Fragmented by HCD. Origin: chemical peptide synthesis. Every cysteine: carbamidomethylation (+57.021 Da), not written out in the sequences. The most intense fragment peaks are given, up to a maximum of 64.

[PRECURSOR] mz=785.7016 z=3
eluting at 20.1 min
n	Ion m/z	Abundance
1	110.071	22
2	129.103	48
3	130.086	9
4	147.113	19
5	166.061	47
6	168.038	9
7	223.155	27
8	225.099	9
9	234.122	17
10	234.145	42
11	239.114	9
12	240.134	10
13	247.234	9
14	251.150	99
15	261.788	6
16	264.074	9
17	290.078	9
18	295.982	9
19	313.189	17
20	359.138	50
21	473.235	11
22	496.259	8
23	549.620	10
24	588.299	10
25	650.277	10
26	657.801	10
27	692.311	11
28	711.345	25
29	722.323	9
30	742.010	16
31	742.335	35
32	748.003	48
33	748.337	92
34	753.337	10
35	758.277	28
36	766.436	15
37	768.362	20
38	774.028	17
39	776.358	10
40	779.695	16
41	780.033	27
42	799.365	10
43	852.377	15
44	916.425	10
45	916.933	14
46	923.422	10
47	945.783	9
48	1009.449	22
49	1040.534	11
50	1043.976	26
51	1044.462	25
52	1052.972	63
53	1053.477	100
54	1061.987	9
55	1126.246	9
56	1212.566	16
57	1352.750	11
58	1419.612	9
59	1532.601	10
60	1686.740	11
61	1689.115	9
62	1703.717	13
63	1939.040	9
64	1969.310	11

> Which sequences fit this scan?
1. IHSGEKPYECNNCGKSFISK (0.99)

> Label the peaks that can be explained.
  110.071 imm(H)
  129.103 y(1)-18
  130.086 y(1)-17
  147.113 y(1)
  223.155 a(2)
  234.145 y(2)
  251.150 b(2)
  657.801 y(11)^2
  722.323 y(12)^2
  748.003 y(19)^3
  748.337 y(19)^3 13C
  766.436 y(7)
  779.695 prec-18^3
  780.033 prec-17^3
  852.377 y(14)^2
  916.425 y(15)^2
  916.933 y(15)^2 13C
  1009.449 y(17)^2
  1040.534 y(9)
  1043.976 y(18)-18^2
  1044.462 y(18)-17^2
  1052.972 y(18)^2
  1053.477 y(18)^2 13C
  1686.740 y(14)-17